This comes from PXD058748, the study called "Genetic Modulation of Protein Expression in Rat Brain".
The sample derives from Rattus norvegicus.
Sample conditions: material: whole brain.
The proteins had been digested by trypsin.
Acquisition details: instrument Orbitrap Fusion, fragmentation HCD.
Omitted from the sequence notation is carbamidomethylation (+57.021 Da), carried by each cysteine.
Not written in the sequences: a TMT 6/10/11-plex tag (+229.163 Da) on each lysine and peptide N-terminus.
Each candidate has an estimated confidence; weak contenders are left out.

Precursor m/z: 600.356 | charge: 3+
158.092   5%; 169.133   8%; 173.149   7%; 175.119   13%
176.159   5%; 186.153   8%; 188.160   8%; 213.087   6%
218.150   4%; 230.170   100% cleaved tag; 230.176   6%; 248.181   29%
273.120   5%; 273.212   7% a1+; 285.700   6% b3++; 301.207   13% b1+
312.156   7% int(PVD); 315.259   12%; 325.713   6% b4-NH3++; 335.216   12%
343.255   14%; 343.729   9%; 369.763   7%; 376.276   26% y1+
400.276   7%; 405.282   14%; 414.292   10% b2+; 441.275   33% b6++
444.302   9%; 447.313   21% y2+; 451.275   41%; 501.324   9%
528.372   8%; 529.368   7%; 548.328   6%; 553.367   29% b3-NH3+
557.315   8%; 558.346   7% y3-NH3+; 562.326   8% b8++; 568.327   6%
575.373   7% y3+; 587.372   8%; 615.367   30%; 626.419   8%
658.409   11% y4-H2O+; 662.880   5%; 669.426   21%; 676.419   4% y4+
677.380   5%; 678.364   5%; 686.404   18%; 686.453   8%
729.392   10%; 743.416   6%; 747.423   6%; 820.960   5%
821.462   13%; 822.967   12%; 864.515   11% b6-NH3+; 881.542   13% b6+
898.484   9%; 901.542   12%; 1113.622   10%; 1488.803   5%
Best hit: ALRPVDQNTQAK, secure, 99%
Elemental formula: C72[13C]8H137N21[15N]2O23
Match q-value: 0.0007
Source protein: Histone-lysine N-methyltransferase, H3 lysine-36 specific (Nsd1, A0A8I6AMN8)
Protein positions: 2436-2447
Taxon: Rattus norvegicus
Residues the ladder does not order: P4-D6, Q7-N8